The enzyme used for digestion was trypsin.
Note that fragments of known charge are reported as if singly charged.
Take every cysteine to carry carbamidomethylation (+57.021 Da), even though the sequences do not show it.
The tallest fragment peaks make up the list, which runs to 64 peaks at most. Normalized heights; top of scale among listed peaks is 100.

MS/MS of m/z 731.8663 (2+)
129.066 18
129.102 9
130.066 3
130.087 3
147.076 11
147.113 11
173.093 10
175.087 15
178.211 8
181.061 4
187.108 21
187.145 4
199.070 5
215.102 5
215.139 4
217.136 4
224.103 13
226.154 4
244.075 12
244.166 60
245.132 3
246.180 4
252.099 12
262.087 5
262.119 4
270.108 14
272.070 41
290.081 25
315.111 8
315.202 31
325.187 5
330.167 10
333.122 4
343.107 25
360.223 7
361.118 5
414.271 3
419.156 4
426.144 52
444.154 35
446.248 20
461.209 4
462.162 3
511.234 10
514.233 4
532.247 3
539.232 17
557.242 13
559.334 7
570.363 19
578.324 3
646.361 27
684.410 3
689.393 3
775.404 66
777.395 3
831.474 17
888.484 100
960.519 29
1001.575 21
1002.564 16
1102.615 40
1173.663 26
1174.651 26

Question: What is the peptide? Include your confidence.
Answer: ECATLIESIMAPK (prob. 99%)

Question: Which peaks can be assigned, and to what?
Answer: 129.102: y1-H2O, 130.087: y1-NH3, 147.113: y1, 173.093: internal AT, 187.145: internal TL-CO, 215.139: internal TL, 217.136: internal IM-CO, 226.154: y2-H2O, 244.166: y2, 245.132: internal IM, 262.087: a2, 272.070: b2-H2O, 290.081: b2, 315.202: y3, 330.167: internal IES, 333.122: a3, 343.107: b3-H2O, 361.118: b3, 444.154: b4-H2O, 446.248: y4, 461.209: internal ESIM, 462.162: b4, 557.242: b5-H2O, 559.334: y5, 578.324: y11-H2O++, 646.361: y6, 775.404: y7, 888.484: y8, 1001.575: y9, 1102.615: y10, 1173.663: y11

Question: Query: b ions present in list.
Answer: b2, b3 and b4.

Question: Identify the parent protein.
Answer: LOW QUALITY PROTEIN: egalitarian protein homolog (LOC113502872, A0A7E5WI14, Trichoplusia ni), residues 395 to 407; the same sequence is also encoded elsewhere (other genes: 1).

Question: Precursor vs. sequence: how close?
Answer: We calculate m/z 731.8676, so the error is -1.8 ppm.

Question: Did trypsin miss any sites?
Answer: Zero.